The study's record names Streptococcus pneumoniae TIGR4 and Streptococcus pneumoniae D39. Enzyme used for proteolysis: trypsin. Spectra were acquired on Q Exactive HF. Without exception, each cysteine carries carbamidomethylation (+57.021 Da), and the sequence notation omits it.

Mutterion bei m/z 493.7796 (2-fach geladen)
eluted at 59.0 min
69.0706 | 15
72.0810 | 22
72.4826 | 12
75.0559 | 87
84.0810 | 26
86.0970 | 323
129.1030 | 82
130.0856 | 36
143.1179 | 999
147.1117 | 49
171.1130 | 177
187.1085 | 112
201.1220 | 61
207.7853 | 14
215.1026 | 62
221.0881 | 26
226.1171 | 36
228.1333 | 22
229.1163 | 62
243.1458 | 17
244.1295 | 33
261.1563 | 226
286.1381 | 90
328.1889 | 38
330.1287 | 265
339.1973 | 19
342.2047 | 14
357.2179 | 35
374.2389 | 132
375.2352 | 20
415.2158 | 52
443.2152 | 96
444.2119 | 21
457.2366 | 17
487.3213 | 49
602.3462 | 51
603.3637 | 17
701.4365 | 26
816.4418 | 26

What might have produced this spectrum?
GIDVDIINK, high

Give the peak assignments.
imm. V (72.0810), imm. K-NH3 (84.0810), imm. L/I (86.0970), y1-H2O (129.1030), y1-NH3 (130.0856), a2 (143.1179), y1 (147.1117), b2 (171.1130), internal DV-CO (187.1085), internal ID-CO (201.1220), internal DV (215.1026), internal IN (228.1333), internal ID (229.1163), y2-H2O (243.1458), y2-NH3 (244.1295), y2 (261.1563), b3 (286.1381), internal DVD (330.1287), y6-H2O++ (342.2047), y3 (374.2389), y4 (487.3213), y5 (602.3462), y7 (816.4418)

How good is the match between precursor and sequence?
From the calculated m/z, 493.7795, an error of +0.2 ppm follows.

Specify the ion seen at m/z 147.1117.
That peak, m/z 147.1117, is y1: the last residue (K), charge 1+.